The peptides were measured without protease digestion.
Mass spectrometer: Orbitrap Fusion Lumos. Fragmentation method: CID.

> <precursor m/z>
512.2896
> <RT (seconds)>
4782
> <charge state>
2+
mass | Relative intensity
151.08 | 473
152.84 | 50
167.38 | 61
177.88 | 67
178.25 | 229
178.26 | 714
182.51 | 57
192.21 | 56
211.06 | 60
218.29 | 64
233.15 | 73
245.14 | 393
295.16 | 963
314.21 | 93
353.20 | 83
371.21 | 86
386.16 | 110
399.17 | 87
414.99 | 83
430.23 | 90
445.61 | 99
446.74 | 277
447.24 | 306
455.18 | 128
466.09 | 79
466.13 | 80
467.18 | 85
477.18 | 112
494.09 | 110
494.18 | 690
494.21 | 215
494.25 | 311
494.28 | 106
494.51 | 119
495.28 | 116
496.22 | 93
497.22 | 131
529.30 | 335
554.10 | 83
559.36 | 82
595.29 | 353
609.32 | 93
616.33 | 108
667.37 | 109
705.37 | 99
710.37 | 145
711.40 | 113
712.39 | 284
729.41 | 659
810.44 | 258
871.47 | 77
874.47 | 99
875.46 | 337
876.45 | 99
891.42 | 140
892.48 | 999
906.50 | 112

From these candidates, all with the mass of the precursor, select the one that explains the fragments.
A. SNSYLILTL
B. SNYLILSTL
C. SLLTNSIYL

C: SLLTNSIYL.

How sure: 0.95
Alternatives: IKTADSLYL (0.05)
Ions assigned, assuming the first:
y2: 295.16
b3: 314.21
y4: 495.28
b5: 529.30
y5: 609.32
b6: 616.33
y6: 710.37
b7-H2O: 711.40
b7-NH3: 712.39
b7: 729.41
b8-H2O: 874.47
b8: 892.48